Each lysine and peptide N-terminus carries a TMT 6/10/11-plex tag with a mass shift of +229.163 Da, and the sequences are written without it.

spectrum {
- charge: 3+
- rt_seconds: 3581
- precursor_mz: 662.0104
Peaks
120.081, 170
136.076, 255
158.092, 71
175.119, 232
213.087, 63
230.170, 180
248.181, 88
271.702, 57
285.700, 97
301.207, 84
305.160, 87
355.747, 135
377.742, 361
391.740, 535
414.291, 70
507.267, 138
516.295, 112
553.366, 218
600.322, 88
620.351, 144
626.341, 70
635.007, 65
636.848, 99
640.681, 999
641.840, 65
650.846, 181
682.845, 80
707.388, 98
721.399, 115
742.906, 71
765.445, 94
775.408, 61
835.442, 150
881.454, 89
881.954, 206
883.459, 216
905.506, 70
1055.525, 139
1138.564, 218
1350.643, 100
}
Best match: ALRPDM(+15.99)GYNTLANFR [0.99]
Calculated mass: 1983.0199 Da | Intensity explained: 67% | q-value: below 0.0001 | From protein: NEK6-subfamily protein kinase (NEK7, A0A9L0SN37) | Protein positions: 205-219 | Taxon: Equus caballus | Observed mass: 1983.009 Da | Order not fixed by the main ion series: P4-D5, G7-Y8, A12-F14
Identified fragments:
120.081,immonium F
136.076,immonium Y
158.092,y1-NH3
175.119,y1
213.087,internal PD
230.170,cleaved tag
285.700,b3²⁺
301.207,b1
305.160,y2-NH3
391.740,b5²⁺
414.291,b2
507.267,y4
553.366,b3-NH3
620.351,y5
640.681,prec-CH4SO³⁺
682.845,b10²⁺
721.399,y6
765.445,b5-NH3
835.442,y7
1055.525,y9
1138.564,y10-CH4SO
1350.643,y12-CH4SO

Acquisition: Organism of origin: Equus caballus. Recorded for this sample: strain: Warmblood; material: gluteus medius muscle; mixed groups: myofibrillar myopathy and control horses in one TMT10 set; extract: RIPA buffer protein extract, tryptic peptides. Proteolysis: trypsin. Data acquired on Q Exactive HF.